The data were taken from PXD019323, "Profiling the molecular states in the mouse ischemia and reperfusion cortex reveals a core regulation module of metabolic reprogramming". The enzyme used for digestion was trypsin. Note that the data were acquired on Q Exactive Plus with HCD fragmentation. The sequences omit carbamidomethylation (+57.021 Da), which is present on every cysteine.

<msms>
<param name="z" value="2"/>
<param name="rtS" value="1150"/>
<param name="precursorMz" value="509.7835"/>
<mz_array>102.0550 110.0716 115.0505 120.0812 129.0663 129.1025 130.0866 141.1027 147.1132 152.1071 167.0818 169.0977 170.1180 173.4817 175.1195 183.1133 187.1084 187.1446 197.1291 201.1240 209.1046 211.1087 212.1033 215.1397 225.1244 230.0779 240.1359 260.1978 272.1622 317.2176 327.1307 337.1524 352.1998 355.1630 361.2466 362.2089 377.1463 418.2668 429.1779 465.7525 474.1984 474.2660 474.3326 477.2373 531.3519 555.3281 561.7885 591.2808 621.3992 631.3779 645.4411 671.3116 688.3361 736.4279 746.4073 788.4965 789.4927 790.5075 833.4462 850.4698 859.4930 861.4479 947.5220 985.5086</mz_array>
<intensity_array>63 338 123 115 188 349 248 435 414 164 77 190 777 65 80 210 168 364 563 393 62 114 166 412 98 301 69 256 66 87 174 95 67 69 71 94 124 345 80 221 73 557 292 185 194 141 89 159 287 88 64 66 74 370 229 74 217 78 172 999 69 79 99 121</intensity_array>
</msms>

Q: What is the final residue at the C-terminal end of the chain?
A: It is lysine (K).

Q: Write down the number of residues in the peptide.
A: The peptide has 8 residues.

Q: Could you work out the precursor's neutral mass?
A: 1017.552 Da, obtained as 2 × (m/z − 1.00728).

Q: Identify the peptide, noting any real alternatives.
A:
- APNDFK(+86.04)LK 0.90

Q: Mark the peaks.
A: {"850.4698": "y6", "474.2660": "y7++", "141.1027": "a2", "147.1132": "y1", "736.4279": "y5", "129.1025": "y1-H2O", "474.3326": "y3", "621.3992": "y4", "260.1978": "y2", "130.0866": "y1-NH3", "465.7525": "y7-NH3++", "169.0977": "b2", "477.2373": "int(DFK(+86.04))", "327.1307": "int(PND)", "833.4462": "y6-NH3", "591.2808": "int(NDFK(+86.04))", "377.1463": "int(NDF)", "120.0812": "F immonium", "947.5220": "y7", "688.3361": "int(PNDFK(+86.04))", "474.1984": "int(PNDF)"}

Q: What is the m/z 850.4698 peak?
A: m/z 850.4698: y6, the last 6 residues (NDFKLK), charge 1+.

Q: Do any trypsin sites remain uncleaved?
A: None were missed.

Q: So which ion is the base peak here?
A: The m/z 850.4698 peak is y6, meaning the last 6 residues (NDFKLK), charge 1+.

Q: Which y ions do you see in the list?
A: y1, y2, y3, y4, y5, y6 and y7.